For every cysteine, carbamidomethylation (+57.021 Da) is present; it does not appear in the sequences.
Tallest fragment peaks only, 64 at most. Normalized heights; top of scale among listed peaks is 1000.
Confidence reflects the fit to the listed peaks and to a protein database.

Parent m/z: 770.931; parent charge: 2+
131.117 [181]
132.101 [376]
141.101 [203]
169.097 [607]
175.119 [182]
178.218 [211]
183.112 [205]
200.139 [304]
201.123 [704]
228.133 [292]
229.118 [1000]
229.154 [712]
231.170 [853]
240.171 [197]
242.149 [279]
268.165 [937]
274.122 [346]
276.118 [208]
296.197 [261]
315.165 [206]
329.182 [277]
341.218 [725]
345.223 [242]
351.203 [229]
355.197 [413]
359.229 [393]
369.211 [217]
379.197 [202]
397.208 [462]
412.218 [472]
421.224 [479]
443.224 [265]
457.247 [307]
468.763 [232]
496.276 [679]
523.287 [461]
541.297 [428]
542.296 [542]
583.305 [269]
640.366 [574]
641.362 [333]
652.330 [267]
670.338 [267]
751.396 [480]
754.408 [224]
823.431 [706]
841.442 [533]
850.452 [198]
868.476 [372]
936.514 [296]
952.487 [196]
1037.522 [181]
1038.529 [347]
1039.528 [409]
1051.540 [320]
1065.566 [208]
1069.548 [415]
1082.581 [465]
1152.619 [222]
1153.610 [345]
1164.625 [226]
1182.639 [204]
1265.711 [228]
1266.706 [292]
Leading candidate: VEPAVSSVVNSIQVL 99%
Molecular formula: C68H117N17O23
Explained intensity: 46%
Bonds covered: 10 of 14
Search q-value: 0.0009
Taxon: Homo sapiens
Specificity: one end was not made by the enzyme
Ion assignments: 132.101 y1, 231.170 y2, 359.229 y3, 229.118 b2, 397.208 b4, 496.276 b5, 583.305 b6, 670.338 b7, 868.476 b9, 1069.548 b11, 1182.639 b12, 341.218 y3-H2O, 379.197 b4-H2O, 652.330 b7-H2O, 751.396 b8-H2O, 1051.540 b11-H2O, 1164.625 b12-H2O, 201.123 a2, 369.211 a4, 268.165 internal-PAV, 315.165 internal-NSI, 329.182 internal-SIQ, 355.197 internal-PAVS, 443.224 internal-NSIQ, 541.297 internal-PAVSSV

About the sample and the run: The specimen is from Homo sapiens. Sample details: material: retinal pigment epithelium, organelle-enriched fraction; clinical group: no AMD (Minnesota Grading System stage 1). The enzyme used for digestion was trypsin. Acquisition was done on Orbitrap Fusion Lumos.